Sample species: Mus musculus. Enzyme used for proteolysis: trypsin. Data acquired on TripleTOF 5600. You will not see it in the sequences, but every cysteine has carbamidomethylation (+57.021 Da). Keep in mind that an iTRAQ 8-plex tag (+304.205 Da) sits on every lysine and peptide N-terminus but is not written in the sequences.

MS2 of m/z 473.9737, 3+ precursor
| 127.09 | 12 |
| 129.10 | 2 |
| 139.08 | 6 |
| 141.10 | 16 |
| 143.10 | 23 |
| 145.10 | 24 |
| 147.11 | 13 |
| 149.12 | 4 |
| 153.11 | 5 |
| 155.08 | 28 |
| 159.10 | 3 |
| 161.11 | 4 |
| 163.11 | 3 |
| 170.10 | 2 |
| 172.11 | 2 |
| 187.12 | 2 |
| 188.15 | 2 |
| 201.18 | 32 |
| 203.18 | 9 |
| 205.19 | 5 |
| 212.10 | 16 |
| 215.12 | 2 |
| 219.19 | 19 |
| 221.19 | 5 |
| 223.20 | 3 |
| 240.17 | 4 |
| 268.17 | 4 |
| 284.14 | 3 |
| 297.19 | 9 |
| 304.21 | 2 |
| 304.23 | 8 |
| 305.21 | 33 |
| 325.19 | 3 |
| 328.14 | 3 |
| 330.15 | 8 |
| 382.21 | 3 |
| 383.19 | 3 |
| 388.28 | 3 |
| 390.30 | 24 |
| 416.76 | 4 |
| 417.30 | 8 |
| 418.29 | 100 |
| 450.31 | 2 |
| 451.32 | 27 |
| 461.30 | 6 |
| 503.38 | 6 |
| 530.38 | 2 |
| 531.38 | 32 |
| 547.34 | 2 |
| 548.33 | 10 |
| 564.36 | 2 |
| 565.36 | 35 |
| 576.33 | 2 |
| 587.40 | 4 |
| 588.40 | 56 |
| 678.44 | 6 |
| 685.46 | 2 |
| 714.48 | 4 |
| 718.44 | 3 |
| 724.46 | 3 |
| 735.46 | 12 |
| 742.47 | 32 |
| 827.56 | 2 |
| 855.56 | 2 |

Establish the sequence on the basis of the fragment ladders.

The 3+ precursor at m/z 473.9737 corresponds to a neutral mass of 1418.899 Da.

y-ion series, C-terminus onward, starting at 19.018 (water plus a proton):
y1 451.32: +432.30 = K(+304.21)
y2 565.36: +114.04 = N
y3 678.44: +113.08 = L/I
y4 735.46: +57.02 = G
MH+ exceeds the last y ion by 684.45, corresponding to residues not identified by this step

Reading from the N-terminal end, the b series starts at a proton (1.007):
b1 418.29: +417.28 = L/I with the terminal +304.21
b2 531.38: +113.09 = L/I
b3 588.40: +57.02 = G
b4 685.46: +97.06 = P
b5 742.47: +57.01 = G
b6 855.56: +113.09 = L/I
Gap from the last b ion to MH+ - H2O: 546.34 = a gap that may be K(+304.21) + N (this step gives no order)

Assigned peptide ILGPGLNK, theoretical mass 1418.907 Da. Caveat: nothing in these steps tells L from I.

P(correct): 99%
Peak assignments: 451.32 y1 | 565.36 y2 | 678.44 y3 | 735.46 y4 | 416.76 y5^2 | 418.29 b1 | 531.38 b2 | 588.40 b3 | 685.46 b4 | 742.47 b5 | 855.56 b6 | 548.33 y2-NH3 | 718.44 y4-NH3 | 724.46 b5-H2O | 390.30 a1 | 503.38 a2 | 714.48 a5 | 827.56 a6 | 127.09 internal-GP-CO | 155.08 internal-GP | 212.10 internal-GPG | 268.17 internal-LGP | 325.19 internal-LGPG | 382.21 internal-PGLN | 305.21 tag ion